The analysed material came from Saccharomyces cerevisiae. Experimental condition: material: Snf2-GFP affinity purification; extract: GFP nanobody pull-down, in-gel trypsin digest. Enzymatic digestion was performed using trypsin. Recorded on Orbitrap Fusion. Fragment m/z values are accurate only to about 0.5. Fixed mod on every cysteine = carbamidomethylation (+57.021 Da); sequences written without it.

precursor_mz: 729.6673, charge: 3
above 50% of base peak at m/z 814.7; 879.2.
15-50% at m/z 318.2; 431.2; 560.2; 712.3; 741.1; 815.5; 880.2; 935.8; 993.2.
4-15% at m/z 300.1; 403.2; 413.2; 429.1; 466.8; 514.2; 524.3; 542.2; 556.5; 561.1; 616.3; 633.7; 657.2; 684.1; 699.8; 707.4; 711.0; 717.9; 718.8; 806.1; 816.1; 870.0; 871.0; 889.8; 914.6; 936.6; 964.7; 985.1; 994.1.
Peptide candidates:
#1 N[Deamidated]SDLEFNTFWDEKGNEIK (90%)
#2 NSDLEFNTFWDEKGN[Deamidated]EIK (5%)
The site of the modification is ambiguous.
Mods: deamidation on N1; Molecular formula: C97H139N23O35; Calculated monoisotopic mass: 2185.9804 Da; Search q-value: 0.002; From protein: Actin-like protein ARP9 (ARP9, Q05123); Residues: 276-293; Organism: Saccharomyces cerevisiae; Stretches of unproven order: N1-S2, E5-F6, T8-W10, D11-E16, I17-K18
Annotation (top candidate): b3-H2O (300.1); b3 (318.2); a4 (403.2); b4-H2O (413.2); b4 (431.2); y8^2 (466.8); b5-H2O (542.2); y11^2 (684.1); b6 (707.4); y12^2 (741.1); y13^2 or b13^2 (814.7); y14-H2O^2 (870.0); y14^2 (879.2); y8-H2O (914.6); y15^2 (935.8); b16^2 (964.7); y16^2 (993.2)